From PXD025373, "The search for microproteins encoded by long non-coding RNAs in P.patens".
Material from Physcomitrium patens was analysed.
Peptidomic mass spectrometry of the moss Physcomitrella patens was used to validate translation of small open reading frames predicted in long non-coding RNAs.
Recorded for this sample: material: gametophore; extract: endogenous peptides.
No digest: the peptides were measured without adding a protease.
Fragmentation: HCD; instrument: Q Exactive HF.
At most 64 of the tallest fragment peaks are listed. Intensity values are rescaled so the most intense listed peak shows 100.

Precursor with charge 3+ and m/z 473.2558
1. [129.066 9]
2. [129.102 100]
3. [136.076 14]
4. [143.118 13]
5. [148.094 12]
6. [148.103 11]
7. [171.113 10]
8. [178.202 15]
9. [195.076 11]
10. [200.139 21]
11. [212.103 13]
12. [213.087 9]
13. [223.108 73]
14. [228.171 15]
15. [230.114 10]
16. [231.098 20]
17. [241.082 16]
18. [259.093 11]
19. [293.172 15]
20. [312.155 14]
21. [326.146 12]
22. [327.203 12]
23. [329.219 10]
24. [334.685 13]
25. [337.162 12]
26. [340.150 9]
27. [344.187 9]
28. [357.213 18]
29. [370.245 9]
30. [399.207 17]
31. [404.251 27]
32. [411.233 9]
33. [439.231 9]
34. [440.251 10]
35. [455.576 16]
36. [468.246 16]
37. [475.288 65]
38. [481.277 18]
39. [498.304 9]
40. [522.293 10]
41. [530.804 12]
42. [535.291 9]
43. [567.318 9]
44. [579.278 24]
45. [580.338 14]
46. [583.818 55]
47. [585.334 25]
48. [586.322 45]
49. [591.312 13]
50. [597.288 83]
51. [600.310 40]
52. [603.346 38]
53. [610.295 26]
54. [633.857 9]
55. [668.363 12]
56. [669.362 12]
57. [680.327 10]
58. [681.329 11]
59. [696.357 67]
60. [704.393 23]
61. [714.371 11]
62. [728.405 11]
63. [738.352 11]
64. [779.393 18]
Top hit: EEVKEVTQAKGLS
Chance of being right: 99%
Also possible: none found
Modifications: none | Formula: C60H104N16O23 | Calculated mass: 1416.7460 Da | Error: -0.3 ppm | Share of listed intensity explained: 50% | Residues the ladder does not order: K4-V6, K10-S13
Fragment annotation: 143.118 internal-GL-28, 171.113 internal-GL, 200.139 internal-AK, 212.103 internal-TQ-18, 228.171 internal-VK, 230.114 internal-TQ, 231.098 a2, 241.082 b2-18, 259.093 b2, 293.172 y6-18^2, 340.150 b3-18, 344.187 y7-17^2, 357.213 internal-EVK, 370.245 internal-AKGL, 399.207 b7-18^2, 404.251 y4, 468.246 b4-18, 475.288 y5, 522.293 y10-17^2, 530.804 y10^2, 580.338 y11^2, 585.334 y6-18, 586.322 y6-17, 591.312 b11-18^2, 597.288 b5-18, 603.346 y6, 696.357 b6-18, 704.393 y7, 714.371 b6